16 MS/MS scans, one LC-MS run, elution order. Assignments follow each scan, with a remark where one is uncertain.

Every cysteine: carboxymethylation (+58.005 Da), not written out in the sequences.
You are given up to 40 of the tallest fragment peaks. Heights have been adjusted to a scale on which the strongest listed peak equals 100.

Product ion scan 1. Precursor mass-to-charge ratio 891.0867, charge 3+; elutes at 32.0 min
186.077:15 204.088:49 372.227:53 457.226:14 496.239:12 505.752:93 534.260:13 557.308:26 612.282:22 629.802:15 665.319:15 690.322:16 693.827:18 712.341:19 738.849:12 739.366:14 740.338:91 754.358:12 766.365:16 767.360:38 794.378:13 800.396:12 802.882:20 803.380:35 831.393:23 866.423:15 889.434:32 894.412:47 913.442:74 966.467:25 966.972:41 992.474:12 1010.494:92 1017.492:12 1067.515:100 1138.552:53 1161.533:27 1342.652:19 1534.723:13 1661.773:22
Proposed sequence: GAPGDRGEPGPP(+15.99)GPAGFAGPP(+15.99)GADGQPGAK
Confidence: tentative, 40%
Peak labels: y12 1067.515 | y11++ 505.752 | y11 1010.494 | b8 740.338 | y10 913.442 | y13 1138.552 | y4 372.227 | b10 894.412 | y22++ isotope 966.972 | b17++ 767.360 | b18++ isotope 803.380 | y20++ 889.434 | b13 1161.533 | y6 557.308 | y22++ 966.467 | b19++ 831.393 | b19 1661.773 | int(PGDRGE) 612.282 | b18++ 802.882 | y15 1342.652 | a8 712.341 | b16++ 693.827 | b15++ 665.319 | b14++ 629.802 | y10++ 457.226 | y12++ 534.260 | b18-NH3++ 794.378 | y11-H2O 992.474 | y9 800.396 | b11++ 496.239

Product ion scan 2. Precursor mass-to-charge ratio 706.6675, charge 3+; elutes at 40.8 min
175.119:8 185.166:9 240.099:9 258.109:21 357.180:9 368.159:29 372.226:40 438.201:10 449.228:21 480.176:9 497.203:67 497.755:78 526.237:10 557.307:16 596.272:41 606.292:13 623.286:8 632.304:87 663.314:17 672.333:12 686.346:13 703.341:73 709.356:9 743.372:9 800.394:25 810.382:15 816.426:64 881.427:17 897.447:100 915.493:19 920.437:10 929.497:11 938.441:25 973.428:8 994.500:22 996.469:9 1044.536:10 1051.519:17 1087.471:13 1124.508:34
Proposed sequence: GEP(+15.99)GPP(+15.99)GPAGFAGPPGADGQPGAK
Confidence: speculative, 30%
Peak labels: y10 897.447 | y11++ 497.755 | y4 372.226 | b13 1124.508 | y9 800.394 | y11 994.500 | y10++ 449.228 | y12 1051.519 | y6 557.307 | y7 672.333 | int(P(+15.99)GPP(+15.99)G) 438.201 | y8 743.372

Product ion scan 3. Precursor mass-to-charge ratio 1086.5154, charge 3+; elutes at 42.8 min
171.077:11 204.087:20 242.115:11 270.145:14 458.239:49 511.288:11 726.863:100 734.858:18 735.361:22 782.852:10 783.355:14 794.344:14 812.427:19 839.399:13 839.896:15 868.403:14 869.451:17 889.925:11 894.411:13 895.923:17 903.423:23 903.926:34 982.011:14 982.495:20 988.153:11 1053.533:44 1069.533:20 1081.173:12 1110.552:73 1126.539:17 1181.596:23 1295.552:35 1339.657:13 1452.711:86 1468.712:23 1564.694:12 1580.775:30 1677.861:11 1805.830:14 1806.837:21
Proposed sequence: GPSGP(+15.99)P(+15.99)GP(+15.99)DGNKGEP(+15.99)GVLGAP(+15.99)GTAGPSGPSGLPGER
Confidence: speculative, 15%
Other candidates: GP(+15.99)SGP(+15.99)P(+15.99)GPDGNKGEP(+15.99)GVLGAP(+15.99)GTAGPSGPSGLPGER (speculative, 10%); GP(+15.99)SGPP(+15.99)GP(+15.99)DGNKGEP(+15.99)GVLGAP(+15.99)GTAGPSGPSGLPGER (speculative, 10%)
Too few site-determining ions to place the modification firmly.
Peak labels for the leading candidate: y16++ 726.863 | y16 1452.711 | y12 1110.552 | y4 458.239 | y11 1053.533 | b14 1295.552 | b20++ isotope 903.926 | y18 1580.775 | b34-H2O++ 1468.712 | b20++ 903.423 | y13 1181.596 | b20 isotope 1806.837 | y8 812.427 | y9 869.451 | b18++ isotope 839.896 | int(P(+15.99)GV) 270.145 | b17++ isotope 783.355 | y22++ 982.011 | b20 1805.830 | b20-H2O++ 894.411 | b18++ 839.399 | y15 1339.657 | b17 1564.694 | int(GP(+15.99)) 171.077 | int(P(+15.99)GVLGA) 511.288 | b3 242.115 | b17++ 782.852

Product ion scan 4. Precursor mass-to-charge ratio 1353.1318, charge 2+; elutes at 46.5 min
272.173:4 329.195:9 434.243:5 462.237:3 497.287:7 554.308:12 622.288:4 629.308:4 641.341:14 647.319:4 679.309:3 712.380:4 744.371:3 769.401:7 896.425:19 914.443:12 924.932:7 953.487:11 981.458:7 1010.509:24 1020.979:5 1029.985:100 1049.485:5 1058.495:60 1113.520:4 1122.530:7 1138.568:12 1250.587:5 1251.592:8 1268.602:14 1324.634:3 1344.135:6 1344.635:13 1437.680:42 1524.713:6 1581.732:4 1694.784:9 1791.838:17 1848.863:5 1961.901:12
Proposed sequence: GFSGLQGPP(+15.99)GPP(+15.99)GSP(+15.99)GEQGPSGASGPAGPR
Confidence: fair, 75%
Peak labels: y23++ 1029.985 | y24++ 1058.495 | y16 1437.680 | y12 1010.509 | y20++ 896.425 | y20 1791.838 | b14 1268.602 | y7 641.341 | parent-NH3++ 1344.635 | y22 1961.901 | y6 554.308 | b10 914.443 | y13 1138.568 | y11 953.487 | y19 1694.784 | y3 329.195 | y9 769.401 | y21++ 924.932 | y5 497.287 | y25++ 1122.530 | y22++ 981.458 | parent-H2O++ 1344.135 | y17 1524.713 | y24-H2O++ 1049.485 | y23-H2O++ 1020.979 | a5 434.243 | b14-H2O 1250.587 | y21 1848.863 | y25-H2O++ 1113.520 | y2 272.173 | b7 647.319 | y18 1581.732 | y8 712.380 | b7-H2O 629.308 | b5 462.237 | b8 744.371 | y15 1324.634

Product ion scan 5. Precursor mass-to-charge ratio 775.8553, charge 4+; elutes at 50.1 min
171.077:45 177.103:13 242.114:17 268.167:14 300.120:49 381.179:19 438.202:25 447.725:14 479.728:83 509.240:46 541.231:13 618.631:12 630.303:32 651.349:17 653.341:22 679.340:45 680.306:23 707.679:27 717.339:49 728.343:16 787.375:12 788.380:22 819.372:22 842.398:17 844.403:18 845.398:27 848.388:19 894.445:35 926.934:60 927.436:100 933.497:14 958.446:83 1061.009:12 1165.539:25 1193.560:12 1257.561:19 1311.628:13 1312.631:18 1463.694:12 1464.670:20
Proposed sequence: GLP(+15.99)GPP(+15.99)GAP(+15.99)GPQGFQGPPGEP(+15.99)GEP(+15.99)GASGP(+15.99)MGPR
Confidence: speculative, 25%
Other candidates: GLPGP(+15.99)P(+15.99)GAP(+15.99)GPQGFQGPPGEP(+15.99)GEP(+15.99)GASGPM(+15.99)GPR (speculative, 5%)
Too few site-determining ions to place the modification firmly.
Peak labels for the leading candidate: y10 958.446 | y10++ 479.728 | int(GEP(+15.99)) 300.120 | y7 717.339 | int(P(+15.99)GPP(+15.99)GA) 509.240 | b8 679.340 | y6 630.303 | y9 845.398 | int(P(+15.99)GPP(+15.99)G) 438.202 | y8 788.380 | y17++ 819.372 | int(P(+15.99)GPP(+15.99)) 381.179 | y13 1257.561 | a8 651.349 | int(P(+15.99)GA) 242.114 | int(P(+15.99)GEP(+15.99)GA) 541.231 | b16 1463.694

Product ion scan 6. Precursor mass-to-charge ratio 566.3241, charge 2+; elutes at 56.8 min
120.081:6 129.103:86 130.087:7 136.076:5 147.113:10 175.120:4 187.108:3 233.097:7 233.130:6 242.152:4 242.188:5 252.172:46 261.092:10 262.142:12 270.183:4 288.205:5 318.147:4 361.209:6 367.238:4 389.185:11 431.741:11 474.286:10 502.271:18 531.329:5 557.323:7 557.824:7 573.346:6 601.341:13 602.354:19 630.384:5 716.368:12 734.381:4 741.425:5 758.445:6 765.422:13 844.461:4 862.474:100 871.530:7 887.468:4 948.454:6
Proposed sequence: (+27.99)-LKPYGALVDK
Confidence: good, 85%
Other candidates: LK(+27.99)PYGALVDK (speculative, 5%)
Too few site-determining ions to place the modification firmly.
Mass error: +0.1 ppm
Order not shown by the fragments: L1-K2, G5-L7
Peak labels for the leading candidate: y8 862.474 | y1-H2O 129.103 | b2-H2O 252.172 | y6 602.354 | int(PYGAL) 502.271 | int(PYGALV) 601.341 | y7 765.422 | y2 262.142 | int(PYGA) 389.185 | y8++ 431.741 | y1 147.113 | parent-H2O++ 557.323 | parent-NH3++ 557.824 | y1-NH3 130.087 | y3 361.209 | a2 242.188 | imm(Y) 136.076 | y8-H2O 844.461 | int(GAL) 242.152 | b2 270.183 | b3 367.238 | int(PYG) 318.147

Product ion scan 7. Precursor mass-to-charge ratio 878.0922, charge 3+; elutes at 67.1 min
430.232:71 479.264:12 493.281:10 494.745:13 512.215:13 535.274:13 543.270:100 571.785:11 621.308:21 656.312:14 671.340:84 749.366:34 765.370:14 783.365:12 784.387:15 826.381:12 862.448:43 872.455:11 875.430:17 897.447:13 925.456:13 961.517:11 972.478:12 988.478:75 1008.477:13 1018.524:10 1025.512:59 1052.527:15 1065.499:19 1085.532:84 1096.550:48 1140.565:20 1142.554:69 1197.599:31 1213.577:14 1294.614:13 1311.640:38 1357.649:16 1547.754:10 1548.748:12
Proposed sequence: GNDGSVGPVGPAGPIGSAGPP(+15.99)GFP(+15.99)GAP(+15.99)GP(+15.99)K
Confidence: tentative, 40%
Peak labels: y11++ 543.270 | y7 671.340 | y11 1085.532 | y10 988.478 | y4 430.232 | y12 1142.554 | b13 1065.499 | y9 875.430 | y15 1357.649 | y17++ 784.387 | y13 1213.577 | y21++ 925.456 | b12 1008.477 | b6-H2O 512.215 | y10++ 494.745 | b19 isotope 1548.748 | b9 783.365 | int(PVGPAG) 479.264 | y12++ 571.785 | b19 1547.754 | int(PAGPIG) 493.281

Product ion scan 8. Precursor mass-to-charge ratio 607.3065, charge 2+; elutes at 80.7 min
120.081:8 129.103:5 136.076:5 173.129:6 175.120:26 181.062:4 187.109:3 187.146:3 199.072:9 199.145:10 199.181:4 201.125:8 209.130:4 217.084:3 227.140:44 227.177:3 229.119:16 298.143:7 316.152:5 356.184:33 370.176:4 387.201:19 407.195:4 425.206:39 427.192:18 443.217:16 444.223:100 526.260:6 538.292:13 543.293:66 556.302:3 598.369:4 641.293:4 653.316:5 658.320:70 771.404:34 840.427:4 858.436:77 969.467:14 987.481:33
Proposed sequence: (+27.99)-VVESLDVGPDR
Confidence: good, 90%
Mass error: -0.2 ppm
Order not shown by the fragments: V1-V2, P9-D10
Peak labels: y4 444.223 | y8 858.436 | y6 658.320 | y5 543.293 | b2 227.140 | b4-H2O 425.206 | y7 771.404 | y9 987.481 | b3 356.184 | y1 175.120 | y3 387.201 | y4-NH3 427.192 | b4 443.217 | int(VE) 229.119 | y9-H2O 969.467 | b5-H2O 538.292 | a2 199.145 | int(ES-H2O) 199.072 | int(SL) 201.125 | int(VES-H2O) 298.143 | int(SL-CO) 173.129 | y5-NH3 526.260 | int(VES) 316.152 | b6-H2O 653.316 | y3-NH3 370.176 | b2-H2O 209.130 | y8-H2O 840.427 | y6-NH3 641.293 | b5 556.302 | int(ES) 217.084

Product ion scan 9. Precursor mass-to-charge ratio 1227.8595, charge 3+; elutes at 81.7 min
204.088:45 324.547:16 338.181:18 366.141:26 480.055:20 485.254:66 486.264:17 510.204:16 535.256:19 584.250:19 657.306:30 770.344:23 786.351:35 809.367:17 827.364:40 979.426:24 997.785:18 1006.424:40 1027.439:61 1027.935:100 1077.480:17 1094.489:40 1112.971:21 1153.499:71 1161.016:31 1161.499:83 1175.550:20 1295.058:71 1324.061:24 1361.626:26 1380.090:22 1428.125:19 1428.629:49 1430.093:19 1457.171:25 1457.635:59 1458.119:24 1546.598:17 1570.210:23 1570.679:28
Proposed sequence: GSQGSQGPAGP(+15.99)PGPP(+15.99)GP(+15.99)PGP(+15.99)PGPSGGGYDFGYEGDFYR
Confidence: speculative, 10%
Other candidates: GSQGSQGPAGPP(+15.99)GP(+15.99)PGP(+15.99)PGP(+15.99)PGPSGGGYDFGYEGDFYR (speculative, 10%); GSQGSQGPAGP(+15.99)PGP(+15.99)PGP(+15.99)PGPP(+15.99)GPSGGGYDFGYEGDFYR (speculative, 10%); GSQGSQGPAGP(+15.99)PGP(+15.99)PGPP(+15.99)GP(+15.99)PGPSGGGYDFGYEGDFYR (speculative, 10%)
Too few site-determining ions to place the modification firmly.
Peak labels for the leading candidate: y19++ isotope 1027.935 | y9 1153.499 | y3 485.254 | y19++ 1027.439 | b17-NH3 1457.635 | y28++ isotope 1428.629 | b10 827.364 | y8 1006.424 | b13 1094.489 | y6 786.351 | y5 657.306 | b16 1361.626 | b9 770.344 | int(P(+15.99)PGPP(+15.99)G) 535.256 | y28++ 1428.125 | b7-H2O 584.250 | y2 338.181 | b10-H2O 809.367 | b13-NH3 1077.480

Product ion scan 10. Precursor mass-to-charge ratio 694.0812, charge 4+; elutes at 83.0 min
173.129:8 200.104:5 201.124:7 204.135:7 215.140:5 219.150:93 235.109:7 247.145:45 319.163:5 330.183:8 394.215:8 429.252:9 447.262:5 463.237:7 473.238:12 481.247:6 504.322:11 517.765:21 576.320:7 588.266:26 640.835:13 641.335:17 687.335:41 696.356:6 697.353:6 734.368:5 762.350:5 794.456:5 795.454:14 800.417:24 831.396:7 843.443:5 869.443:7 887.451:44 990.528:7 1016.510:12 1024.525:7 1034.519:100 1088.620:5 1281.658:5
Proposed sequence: VTPN(+0.98)GYTLDQCIQTGVDNPGHPFIK
Confidence: fair, 75%
Peak labels: y12++ 641.335 | y7 795.454 | y4 504.322 | a2 173.129 | y11+++ 394.215 | b2 201.124 | y3++ 204.135 | y9 1024.525 | y13-H2O++ 696.356 | y12 1281.658

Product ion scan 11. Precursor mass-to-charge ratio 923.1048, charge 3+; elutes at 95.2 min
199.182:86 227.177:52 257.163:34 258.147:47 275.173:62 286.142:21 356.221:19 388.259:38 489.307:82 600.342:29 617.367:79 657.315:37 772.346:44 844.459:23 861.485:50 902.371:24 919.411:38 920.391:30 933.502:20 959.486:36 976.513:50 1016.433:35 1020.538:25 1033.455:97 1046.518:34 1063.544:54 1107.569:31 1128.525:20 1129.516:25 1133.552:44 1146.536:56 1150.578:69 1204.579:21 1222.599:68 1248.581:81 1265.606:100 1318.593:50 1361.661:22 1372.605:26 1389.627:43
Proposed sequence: LLEDGEDFNLGDALDSSNSRQ(+0.98)TIQK selected as M+1
Confidence: fair, 70%
Other candidates: LLEDGEDFNLGDALDSSN(+0.98)SRQTIQK selected as M+1 (speculative, 15%)
Species: Sus scrofa
Peak labels for the leading candidate: b9 1033.455 | a2 199.182 | y4 489.307 | y2 275.173 | b10 1146.536 | b2 227.177 | y7 861.485 | b12 1318.593 | y2-NH3 258.147 | b7 772.346 | b13 1389.627 | b8 919.411 | y3 388.259 | b6 657.315 | b9-NH3 1016.433 | y2-H2O 257.163 | y19-H2O++ 1046.518 | y5-H2O 600.342 | b13-NH3 1372.605 | b10-NH3 1129.516 | y7-NH3 844.459 | int(LGD) 286.142 | b10-H2O 1128.525 | b3 356.221

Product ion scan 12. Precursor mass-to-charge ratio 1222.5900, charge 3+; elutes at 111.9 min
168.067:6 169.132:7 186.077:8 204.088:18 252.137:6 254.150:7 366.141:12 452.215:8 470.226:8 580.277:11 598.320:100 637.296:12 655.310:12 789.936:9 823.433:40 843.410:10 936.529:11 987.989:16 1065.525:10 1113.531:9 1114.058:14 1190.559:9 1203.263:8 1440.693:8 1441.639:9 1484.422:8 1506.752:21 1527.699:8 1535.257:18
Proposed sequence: no peptide assigned

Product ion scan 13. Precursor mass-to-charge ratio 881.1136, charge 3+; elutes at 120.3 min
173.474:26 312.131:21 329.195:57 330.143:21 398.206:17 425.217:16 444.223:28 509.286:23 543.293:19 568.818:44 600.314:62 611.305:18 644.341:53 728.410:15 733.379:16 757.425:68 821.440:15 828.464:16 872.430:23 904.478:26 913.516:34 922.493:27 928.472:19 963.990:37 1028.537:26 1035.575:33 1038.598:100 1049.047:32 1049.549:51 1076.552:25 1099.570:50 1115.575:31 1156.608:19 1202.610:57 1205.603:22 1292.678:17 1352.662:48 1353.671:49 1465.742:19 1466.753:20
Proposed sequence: GGNTLTGLALNYIFENSFKPEAGAR selected as M+1
Confidence: fair, 75%
Peak labels: y6 600.314 | y19++ isotope 1049.549 | y20++ 1099.570 | y12 isotope 1353.671 | y12 1352.662 | y17++ 963.990 | y19++ 1049.047 | y10 1076.552 | y11 1205.603 | b4 330.143 | b4-H2O 312.131 | y13 isotope 1466.753 | y13 1465.742 | y16++ 928.472 | b5-H2O 425.217 | y13++ 733.379 | y7 728.410

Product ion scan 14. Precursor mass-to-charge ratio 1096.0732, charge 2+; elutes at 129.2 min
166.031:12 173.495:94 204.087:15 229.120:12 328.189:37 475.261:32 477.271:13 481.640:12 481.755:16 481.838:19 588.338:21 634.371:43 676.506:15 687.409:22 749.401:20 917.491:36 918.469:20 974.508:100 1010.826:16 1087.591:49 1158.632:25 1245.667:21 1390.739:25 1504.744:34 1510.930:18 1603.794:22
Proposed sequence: DIVFLVDGSSALGPAN(+0.98)FQAIR
Confidence: firm, 98%
Mass error: -0.1 ppm
Order not shown by the fragments: D1-I2, D7-S9, P14-A15, F17-R21
Peak labels: y9 974.508 | y10 1087.591 | y5 634.371 | b3 328.189 | y8 917.491 | y15 1504.744 | b4 475.261 | y11 1158.632 | b6 687.409 | b5 588.338 | y12 1245.667 | y6 749.401 | b2 229.120

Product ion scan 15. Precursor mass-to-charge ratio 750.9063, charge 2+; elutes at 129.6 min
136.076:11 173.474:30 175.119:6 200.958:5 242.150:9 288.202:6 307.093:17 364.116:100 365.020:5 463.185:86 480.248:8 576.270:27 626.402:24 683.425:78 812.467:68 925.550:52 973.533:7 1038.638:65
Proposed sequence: (+27.99)-DYGVLLEGPGLALR
Confidence: good, 85%
Mass error: -0.2 ppm
Order not shown by the fragments: D1-Y2, P9-A12
Peak labels: b3 364.116 | b4 463.185 | y7 683.425 | y8 812.467 | y10 1038.638 | y9 925.550 | b5 576.270 | y6 626.402 | b2 307.093 | imm(Y) 136.076 | int(GLA) 242.150 | y1 175.119 | y2 288.202

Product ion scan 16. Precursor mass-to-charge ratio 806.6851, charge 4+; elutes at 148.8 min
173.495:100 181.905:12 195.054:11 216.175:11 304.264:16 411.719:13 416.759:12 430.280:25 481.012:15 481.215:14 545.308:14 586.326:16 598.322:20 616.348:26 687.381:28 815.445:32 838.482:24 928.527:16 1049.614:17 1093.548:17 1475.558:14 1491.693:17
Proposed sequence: IQEQVPQLLLLLTAGPSEDSYLQAAN(+0.98)ALAR
Confidence: good, 90%
Mass error: -0.7 ppm
Order not shown by the fragments: I1-V5, P6-L9, L10-Y21, A27-R30
Peak labels: y8 815.445 | y7 687.381 | y6 616.348 | y4 430.280 | b5 598.322 | y14-H2O 1491.693 | b9 1049.614 | y9 928.527 | y5 545.308

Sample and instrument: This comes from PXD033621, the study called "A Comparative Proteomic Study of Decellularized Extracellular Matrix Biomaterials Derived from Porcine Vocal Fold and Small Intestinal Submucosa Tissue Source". The sample was prepared from Sus scrofa. Sample conditions: material: vocal fold; treatment: decellularized. Enzymatic digestion was performed using trypsin. Tandem mass spectra were obtained on Orbitrap Fusion.